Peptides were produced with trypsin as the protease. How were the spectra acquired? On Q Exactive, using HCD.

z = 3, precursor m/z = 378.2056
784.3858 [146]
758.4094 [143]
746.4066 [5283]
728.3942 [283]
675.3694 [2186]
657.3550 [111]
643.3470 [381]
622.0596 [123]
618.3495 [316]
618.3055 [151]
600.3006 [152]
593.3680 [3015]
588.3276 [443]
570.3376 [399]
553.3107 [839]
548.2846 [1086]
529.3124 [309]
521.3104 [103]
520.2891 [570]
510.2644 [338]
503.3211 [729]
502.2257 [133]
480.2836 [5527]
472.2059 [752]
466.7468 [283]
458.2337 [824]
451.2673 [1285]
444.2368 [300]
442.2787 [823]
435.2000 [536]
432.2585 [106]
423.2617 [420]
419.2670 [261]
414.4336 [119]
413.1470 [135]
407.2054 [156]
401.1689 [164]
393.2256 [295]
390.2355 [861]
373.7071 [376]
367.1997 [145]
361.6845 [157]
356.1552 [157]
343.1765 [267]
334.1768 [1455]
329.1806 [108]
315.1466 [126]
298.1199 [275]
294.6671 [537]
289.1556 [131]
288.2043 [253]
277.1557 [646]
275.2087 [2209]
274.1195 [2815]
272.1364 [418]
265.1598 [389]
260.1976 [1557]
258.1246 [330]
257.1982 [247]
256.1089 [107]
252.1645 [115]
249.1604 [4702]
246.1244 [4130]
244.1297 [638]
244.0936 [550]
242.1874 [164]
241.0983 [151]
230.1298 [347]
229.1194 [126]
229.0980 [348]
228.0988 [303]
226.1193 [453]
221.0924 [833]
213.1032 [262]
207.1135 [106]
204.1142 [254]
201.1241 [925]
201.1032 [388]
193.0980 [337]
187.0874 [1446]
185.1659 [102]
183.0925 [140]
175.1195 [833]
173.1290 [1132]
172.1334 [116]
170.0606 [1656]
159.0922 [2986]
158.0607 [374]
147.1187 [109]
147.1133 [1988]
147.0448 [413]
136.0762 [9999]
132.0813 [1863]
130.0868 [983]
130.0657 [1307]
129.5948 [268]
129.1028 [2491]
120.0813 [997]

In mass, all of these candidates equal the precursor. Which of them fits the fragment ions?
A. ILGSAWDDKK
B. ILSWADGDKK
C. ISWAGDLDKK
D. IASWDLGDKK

ISWAGDLDKK, listed as C.

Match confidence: near certain
Fragment matches:
129.1028 y1-H2O
129.5948 y2-NH3²⁺
130.0868 y1-NH3
147.1133 y1
159.0922 immonium W
173.1290 a2
201.1241 b2
244.0936 internal-AGD
252.1645 y4²⁺
257.1982 y2-H2O
275.2087 y2
315.1466 internal-WAG
329.1806 y6-H2O²⁺
373.7071 y7²⁺
390.2355 y3
401.1689 internal-GDLD
466.7468 y8²⁺
503.3211 y4
510.2644 y9²⁺
618.3495 y5
657.3550 y6-H2O
675.3694 y6
728.3942 y7-H2O
746.4066 y7